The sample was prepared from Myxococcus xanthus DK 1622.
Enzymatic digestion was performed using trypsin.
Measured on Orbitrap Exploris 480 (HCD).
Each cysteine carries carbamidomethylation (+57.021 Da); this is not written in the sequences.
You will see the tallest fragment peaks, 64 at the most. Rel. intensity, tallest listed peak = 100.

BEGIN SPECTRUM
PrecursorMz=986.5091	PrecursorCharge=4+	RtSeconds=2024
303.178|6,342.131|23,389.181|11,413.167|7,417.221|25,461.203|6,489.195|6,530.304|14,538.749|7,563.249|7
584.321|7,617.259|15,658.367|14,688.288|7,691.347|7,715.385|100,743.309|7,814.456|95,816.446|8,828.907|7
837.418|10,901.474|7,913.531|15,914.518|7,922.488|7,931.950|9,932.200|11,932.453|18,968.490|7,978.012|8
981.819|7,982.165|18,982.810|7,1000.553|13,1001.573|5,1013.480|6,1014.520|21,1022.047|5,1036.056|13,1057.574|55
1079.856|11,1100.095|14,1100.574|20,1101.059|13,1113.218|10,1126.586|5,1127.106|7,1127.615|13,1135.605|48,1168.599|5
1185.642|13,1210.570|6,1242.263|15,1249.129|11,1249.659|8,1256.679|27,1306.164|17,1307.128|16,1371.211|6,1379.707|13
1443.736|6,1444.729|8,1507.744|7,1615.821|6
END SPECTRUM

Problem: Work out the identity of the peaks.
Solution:
y2: 303.18
y3: 417.22
y4: 530.30
y5: 658.37
y6: 715.39
y7: 814.46
y8: 913.53
y9: 1000.55
y10: 1057.57
y11: 1185.64
y15++: 837.42
y20++: 1100.57
y30+++: 1127.62
b6: 563.25
b7: 691.35
b9: 901.47
b12: 1256.68
b15: 1615.82
b19++: 1036.06
b20++: 1100.10
b21++: 1135.61
b24++: 1306.16
b25++: 1379.71
b26++: 1443.74
b27+++: 981.82
y11-NH3: 1168.60
y11-H2O++: 584.32
y15-NH3++: 828.91
b18-NH3++: 978.01
b21-H2O++: 1126.59
b21-NH3++: 1127.11
internal-PED: 342.13
internal-APED: 413.17
internal-PEDFQ: 617.26

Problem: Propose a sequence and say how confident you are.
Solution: EGYAAAKPIILEPMMKVEVQAPEDFQGSVVGQLNQR
Confidence in the match: 99%

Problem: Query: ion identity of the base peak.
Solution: Peak at m/z 715.385, assigned y6: the last 6 residues (GQLNQR), charge 1+.